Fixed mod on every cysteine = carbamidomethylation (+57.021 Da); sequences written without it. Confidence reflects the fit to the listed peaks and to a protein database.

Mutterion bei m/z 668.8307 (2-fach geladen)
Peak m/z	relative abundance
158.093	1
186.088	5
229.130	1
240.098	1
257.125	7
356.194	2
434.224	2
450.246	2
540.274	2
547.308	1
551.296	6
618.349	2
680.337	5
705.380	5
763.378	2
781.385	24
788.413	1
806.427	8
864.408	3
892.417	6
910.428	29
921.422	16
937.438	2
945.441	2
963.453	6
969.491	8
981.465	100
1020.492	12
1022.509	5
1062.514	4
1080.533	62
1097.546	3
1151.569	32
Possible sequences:
  NAAVAETETFAGR [high]
Bond coverage: 8 of 12; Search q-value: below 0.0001; From protein: Putative transmembrane protein (BN1205_036850, B9Q3L4)
Assignments:
y4: 450.246
y5: 551.296
y6: 680.337
y7: 781.385
y8: 910.428
y9: 981.465
y10: 1080.533
y11: 1151.569
b2: 186.088
b3: 257.125
b4: 356.194
y7-H2O: 763.378
y8-H2O: 892.417
y9-H2O: 963.453
y10-H2O: 1062.514
b3-NH3: 240.098
a2: 158.093
a3: 229.130

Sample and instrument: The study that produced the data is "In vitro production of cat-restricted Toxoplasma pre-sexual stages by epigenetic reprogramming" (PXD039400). The study covers Homo sapiens and Toxoplasma gondii RH. Experimental condition: strain: RH AP2XII-1 mAID / AP2XI-2 mAID; material: infected human foreskin fibroblast cells; genotype: AP2XII-1 and AP2XI-2 conditional double knockdown (auxin-inducible degron); treatment: indole-3-acetic acid (AP2 depletion); time: 48 h; medium: DMEM with 10% fetal bovine serum. The enzyme used for digestion was trypsin. Instrument of acquisition: Q Exactive HF.